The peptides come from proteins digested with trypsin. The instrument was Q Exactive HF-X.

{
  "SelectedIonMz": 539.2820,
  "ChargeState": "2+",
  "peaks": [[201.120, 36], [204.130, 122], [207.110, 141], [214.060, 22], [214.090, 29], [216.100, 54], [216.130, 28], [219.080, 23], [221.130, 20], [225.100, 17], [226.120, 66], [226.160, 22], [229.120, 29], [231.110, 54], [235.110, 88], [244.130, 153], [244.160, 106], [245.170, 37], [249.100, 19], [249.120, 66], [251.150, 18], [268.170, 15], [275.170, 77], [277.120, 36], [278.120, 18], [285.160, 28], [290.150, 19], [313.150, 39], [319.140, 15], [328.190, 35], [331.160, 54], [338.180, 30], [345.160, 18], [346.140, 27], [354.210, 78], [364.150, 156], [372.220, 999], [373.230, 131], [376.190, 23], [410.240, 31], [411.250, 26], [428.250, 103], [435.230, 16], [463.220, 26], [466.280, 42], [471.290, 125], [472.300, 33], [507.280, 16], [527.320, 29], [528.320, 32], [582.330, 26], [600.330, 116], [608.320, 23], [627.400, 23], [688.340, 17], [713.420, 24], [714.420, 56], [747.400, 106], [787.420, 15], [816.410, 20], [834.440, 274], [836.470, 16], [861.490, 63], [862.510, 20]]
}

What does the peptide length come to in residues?
11 residues.

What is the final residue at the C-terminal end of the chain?
Residue: lysine (K).

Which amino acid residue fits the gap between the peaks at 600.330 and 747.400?
Observed difference: 147.070. Matching residue: phenylalanine (F). Residue mass: 147.068.

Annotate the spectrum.
216.130 [a3], 226.120 [b3-H2O], 244.130 [b3], 275.170 [y3], 313.150 [b4-H2O], 331.160 [b4], 346.140 [int(SFE-H2O)], 354.210 [y4-H2O], 364.150 [int(SFE)], 372.220 [y4], 463.220 [int(VSFE)], 471.290 [y5], 582.330 [y6-H2O], 600.330 [y6], 747.400 [y7], 816.410 [y8-H2O], 834.440 [y8]

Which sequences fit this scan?
SGVSFEVPAGK, confident, 99%

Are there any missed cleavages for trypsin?
None.